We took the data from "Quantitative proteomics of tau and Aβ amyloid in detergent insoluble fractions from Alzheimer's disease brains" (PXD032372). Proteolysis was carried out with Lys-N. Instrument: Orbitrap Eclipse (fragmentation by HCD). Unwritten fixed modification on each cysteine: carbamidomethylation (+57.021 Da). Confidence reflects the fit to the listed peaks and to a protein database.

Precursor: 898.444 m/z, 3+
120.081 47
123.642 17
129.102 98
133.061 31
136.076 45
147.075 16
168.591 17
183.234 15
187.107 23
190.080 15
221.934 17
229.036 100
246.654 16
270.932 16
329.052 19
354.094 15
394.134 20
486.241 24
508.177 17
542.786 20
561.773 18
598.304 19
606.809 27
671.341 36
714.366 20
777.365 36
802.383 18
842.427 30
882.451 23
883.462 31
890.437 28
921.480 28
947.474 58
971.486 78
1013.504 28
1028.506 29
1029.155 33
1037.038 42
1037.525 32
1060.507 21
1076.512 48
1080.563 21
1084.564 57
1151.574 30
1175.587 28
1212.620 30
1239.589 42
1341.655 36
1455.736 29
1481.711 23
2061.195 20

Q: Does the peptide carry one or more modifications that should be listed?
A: Yes, this peptide has oxidation on M22.

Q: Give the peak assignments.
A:
y1	133.061
immonium Y	136.076
y3	394.134
b9++	486.241
y4	508.177
b10++	542.786
b11-NH3++	598.304
b11++	606.809
b12++	671.341
y6	777.365
b8	842.427
y7	890.437
y8	947.474
b9	971.486
b18-NH3++	1028.506
b18++	1037.038
y9	1076.512
b10	1084.564
b11	1212.620
y10	1239.589
b12	1341.655
y12	1481.711

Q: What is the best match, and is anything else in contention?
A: KGQVLNSDELQELYEGLRLNNM[Oxidation]N
Est. probability: 99%